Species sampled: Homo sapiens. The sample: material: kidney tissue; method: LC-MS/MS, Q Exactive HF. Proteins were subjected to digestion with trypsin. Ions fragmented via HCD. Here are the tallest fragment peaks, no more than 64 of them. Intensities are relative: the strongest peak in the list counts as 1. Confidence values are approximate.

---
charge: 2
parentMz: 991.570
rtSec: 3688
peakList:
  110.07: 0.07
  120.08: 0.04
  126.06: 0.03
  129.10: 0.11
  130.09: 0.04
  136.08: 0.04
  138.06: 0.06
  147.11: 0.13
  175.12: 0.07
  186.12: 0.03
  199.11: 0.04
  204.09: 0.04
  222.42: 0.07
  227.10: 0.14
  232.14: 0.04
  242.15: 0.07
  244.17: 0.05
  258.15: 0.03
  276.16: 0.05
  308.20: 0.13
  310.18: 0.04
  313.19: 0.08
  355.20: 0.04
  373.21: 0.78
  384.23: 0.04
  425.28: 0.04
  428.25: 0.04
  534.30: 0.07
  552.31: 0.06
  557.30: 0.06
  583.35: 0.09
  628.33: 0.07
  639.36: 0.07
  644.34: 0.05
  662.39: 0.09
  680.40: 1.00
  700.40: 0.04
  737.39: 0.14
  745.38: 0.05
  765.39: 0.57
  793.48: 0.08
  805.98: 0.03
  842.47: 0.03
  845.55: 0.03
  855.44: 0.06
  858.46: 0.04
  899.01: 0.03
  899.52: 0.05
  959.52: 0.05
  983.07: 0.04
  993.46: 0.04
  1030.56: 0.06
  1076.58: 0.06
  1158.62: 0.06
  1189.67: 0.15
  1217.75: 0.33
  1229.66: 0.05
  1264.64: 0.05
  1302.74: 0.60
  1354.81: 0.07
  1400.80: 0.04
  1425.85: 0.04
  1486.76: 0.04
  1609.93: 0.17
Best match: GKLEEAHPTLIIPPLPEK (confidence 0.99)
Modifications: none | Chemical formula: C92H152N22O26 | Monoisotopic mass: 1981.1248 Da | Matched intensity: 79% | Bonds covered: 13 of 17 | Source protein: Sorting nexin-7 (SNX7, Q9UNH6) | Location: 82-99 | Organism: Homo sapiens | Residues the ladder does not order: G1-K2, P8-L10, P14-L15
Assigned peaks: 110.07 is immonium H | 129.10 is y1-18 | 130.09 is y1-17 | 147.11 is y1 | 186.12 is b2 | 199.11 is internal PT | 227.10 is internal PE | 258.15 is y2-18 | 276.16 is y2 | 308.20 is internal IPP | 355.20 is y3-18 | 373.21 is y3 | 425.28 is internal PTLI | 428.25 is b4 | 534.30 is internal PPLPE | 557.30 is b5 | 583.35 is y5 | 628.33 is b6 | 662.39 is y6-18 | 680.40 is y6 | 700.40 is b13^2 | 737.39 is a7 | 765.39 is b7 | 793.48 is y7 | 842.47 is y15^2 | 899.01 is y16^2 | 899.52 is y16^2+i | 983.07 is precursor-17^2 | 1076.58 is b10 | 1189.67 is b11 | 1217.75 is y11 | 1302.74 is b12 | 1354.81 is y12 | 1425.85 is y13 | 1609.93 is b15
Likely co-fragmented peptide: LQAALEQAQATLTSPEVGR (2+, m/z 992.03): 175.12 is y1 | 232.14 is y2 | 242.15 is b2 | 313.19 is b3 | 384.23 is b4 | 745.38 is y7 | 858.46 is y8 | 959.52 is y9 | 1030.56 is y10 | 1158.62 is y11 | 1229.66 is y12 | 1486.76 is y14